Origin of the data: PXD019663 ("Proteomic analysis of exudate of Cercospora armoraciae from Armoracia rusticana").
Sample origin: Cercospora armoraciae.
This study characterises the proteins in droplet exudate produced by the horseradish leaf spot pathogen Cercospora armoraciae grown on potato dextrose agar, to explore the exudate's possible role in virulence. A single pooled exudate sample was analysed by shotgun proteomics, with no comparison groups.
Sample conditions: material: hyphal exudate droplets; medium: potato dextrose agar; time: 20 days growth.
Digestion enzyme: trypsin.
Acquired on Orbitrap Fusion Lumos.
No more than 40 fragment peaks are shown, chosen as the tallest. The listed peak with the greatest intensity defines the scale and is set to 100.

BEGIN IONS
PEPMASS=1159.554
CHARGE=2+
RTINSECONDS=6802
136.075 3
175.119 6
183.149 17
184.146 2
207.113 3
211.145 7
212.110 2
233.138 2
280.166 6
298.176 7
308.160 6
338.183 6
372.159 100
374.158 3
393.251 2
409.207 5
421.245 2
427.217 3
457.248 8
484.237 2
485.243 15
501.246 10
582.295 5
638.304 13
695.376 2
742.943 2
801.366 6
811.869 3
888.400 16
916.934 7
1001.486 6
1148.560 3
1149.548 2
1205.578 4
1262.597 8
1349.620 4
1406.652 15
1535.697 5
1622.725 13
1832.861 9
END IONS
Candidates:
#1 QLMLPISEGSGGFISYHYYR (90%)
Modifications: none; Elemental formula: C107H156N26O30S; Bonds covered: 15 of 19; Protein match: F5/8 type C domain-containing protein (CKM354_000090500, A0A9P3CBS3); Precursor neutral mass: 2317.093 Da; Order not shown by the fragments: Q1-L4, P5-I6
Matched peaks: 175.12 = y1, 338.18 = y2, 501.25 = y3, 638.30 = y4, 801.37 = y5, 888.40 = y6, 1001.49 = y7, 1148.56 = y8, 1205.58 = y9, 1262.60 = y10, 1349.62 = y11, 1406.65 = y12, 1535.70 = y13, 1622.73 = y14, 811.87 = y14^2, 1832.86 = y16, 916.93 = y16^2, 183.15 = internal LP-CO, 211.15 = internal LP, 280.17 = internal PIS-H2O, 298.18 = internal PIS, 427.22 = internal PISE, 484.24 = internal PISEG, 136.08 = Imm-Y